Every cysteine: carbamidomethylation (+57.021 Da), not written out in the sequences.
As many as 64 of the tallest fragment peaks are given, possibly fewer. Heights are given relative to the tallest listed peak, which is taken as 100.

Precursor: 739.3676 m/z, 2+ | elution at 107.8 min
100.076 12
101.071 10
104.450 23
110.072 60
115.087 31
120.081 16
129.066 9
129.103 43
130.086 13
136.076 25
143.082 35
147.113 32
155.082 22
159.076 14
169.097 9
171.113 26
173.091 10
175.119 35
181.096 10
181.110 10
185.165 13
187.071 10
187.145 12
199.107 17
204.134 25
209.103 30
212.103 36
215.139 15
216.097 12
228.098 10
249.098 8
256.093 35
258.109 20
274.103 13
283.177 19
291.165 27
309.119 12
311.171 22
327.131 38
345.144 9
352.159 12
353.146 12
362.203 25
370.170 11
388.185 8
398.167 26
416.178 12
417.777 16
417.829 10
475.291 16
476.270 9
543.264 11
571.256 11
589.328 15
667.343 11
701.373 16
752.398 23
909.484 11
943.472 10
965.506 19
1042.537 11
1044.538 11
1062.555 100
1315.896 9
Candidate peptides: {"AADGTPGGVYNIASGK": "almost certain, 99%"}
Chemical formula: C63H100N18O23
Calculated monoisotopic mass: 1476.7209 Da
Mass error: -0.2 ppm
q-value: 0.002
Protein's organism: Bordetella bronchiseptica
Measured neutral mass: 1476.721 Da
Termini: one end was not made by the enzyme
Matched peaks: 115.087 a2 | 129.103 y1-H2O | 130.086 y1-NH3 | 136.076 immonium Y | 143.082 b2 | 147.113 y1 | 204.134 y2 | 212.103 int. PGG | 216.097 int. ASG | 256.093 int. DGT-H2O | 258.109 b3 | 274.103 int. DGT | 291.165 y3 | 311.171 int. PGGV | 362.203 y4 | 388.185 a5 | 398.167 b5-H2O | 416.178 b5 | 475.291 y5 | 589.328 y6 | 752.398 y7 | 965.506 y10 | 1044.538 y11-H2O | 1062.555 y11

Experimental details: Sample: Bordetella bronchiseptica. Conditions of this sample: material: cells; medium: Stainer-Scholte medium. Proteins were digested with trypsin. Note that the instrument was Q Exactive.